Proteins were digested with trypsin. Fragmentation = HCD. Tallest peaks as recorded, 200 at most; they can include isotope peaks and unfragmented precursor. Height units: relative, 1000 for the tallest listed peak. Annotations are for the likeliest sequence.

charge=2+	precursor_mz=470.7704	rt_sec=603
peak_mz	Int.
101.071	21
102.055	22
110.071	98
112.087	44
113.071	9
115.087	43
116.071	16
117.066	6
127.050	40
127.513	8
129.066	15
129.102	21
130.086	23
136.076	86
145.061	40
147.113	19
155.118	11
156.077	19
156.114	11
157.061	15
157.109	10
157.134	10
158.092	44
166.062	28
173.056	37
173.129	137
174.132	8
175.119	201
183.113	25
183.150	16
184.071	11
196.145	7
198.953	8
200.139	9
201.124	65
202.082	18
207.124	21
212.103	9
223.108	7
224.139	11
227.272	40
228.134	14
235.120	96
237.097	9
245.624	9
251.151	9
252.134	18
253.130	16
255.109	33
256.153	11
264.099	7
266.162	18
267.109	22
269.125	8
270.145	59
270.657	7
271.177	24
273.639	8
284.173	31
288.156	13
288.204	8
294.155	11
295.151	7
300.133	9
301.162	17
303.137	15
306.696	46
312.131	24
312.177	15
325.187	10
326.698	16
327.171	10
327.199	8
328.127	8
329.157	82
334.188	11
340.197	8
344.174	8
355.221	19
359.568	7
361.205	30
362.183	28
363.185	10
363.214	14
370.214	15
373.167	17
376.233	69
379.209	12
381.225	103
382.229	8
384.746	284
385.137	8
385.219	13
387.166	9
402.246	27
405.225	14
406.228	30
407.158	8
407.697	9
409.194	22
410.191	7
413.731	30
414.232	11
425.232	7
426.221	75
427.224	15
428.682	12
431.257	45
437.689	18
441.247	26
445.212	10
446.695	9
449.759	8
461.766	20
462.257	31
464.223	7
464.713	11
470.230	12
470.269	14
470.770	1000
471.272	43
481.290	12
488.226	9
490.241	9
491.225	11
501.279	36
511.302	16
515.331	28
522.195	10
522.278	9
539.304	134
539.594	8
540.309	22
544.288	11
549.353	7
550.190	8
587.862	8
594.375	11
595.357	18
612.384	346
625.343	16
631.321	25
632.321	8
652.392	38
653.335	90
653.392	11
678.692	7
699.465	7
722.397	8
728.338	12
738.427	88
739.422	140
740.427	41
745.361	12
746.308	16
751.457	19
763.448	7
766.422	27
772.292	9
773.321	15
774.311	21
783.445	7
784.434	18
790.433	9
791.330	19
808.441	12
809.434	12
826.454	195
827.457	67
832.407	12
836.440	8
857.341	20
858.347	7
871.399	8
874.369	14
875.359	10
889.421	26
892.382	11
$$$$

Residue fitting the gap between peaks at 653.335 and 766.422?
The gap comes to 113.087. The residue that fits is leucine or isoleucine (L/I), residue mass 113.084.

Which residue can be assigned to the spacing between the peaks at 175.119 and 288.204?
The spacing comes out at 113.085. That corresponds to leucine or isoleucine (L/I), residue mass 113.084.

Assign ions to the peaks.
175.119 y1+, 288.204 y2+, 402.246 y3+, 515.331 y4+, 612.384 y5+, 306.696 y5++, 384.746 y6++, 173.056 b2+, 329.157 b3+, 653.335 b6+, 327.171 b6++, 766.422 b7+, 157.109 y1-H2O+, 158.092 y1-NH3+, 271.177 y2-NH3+, 385.219 y3-NH3+, 595.357 y5-NH3+, 751.457 y6-NH3+, 376.233 y6-NH3++, 312.131 b3-NH3+, 145.061 a2+, 301.162 a3+, 625.343 a6+, 738.427 a7+, 461.766 parent-H2O++, 462.257 parent-NH3++, 470.770 parent++, 325.187 internal-PIN, 481.290 internal-RPIN, 112.087 imm R-NH3, 471.272 parent++ isotope

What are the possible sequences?
GDRPINLR
Confidence: 99%

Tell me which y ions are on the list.
y1, y2, y3, y4, y5 and y6.

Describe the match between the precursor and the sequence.
+1.3 ppm, based on a calculated m/z of 470.7698.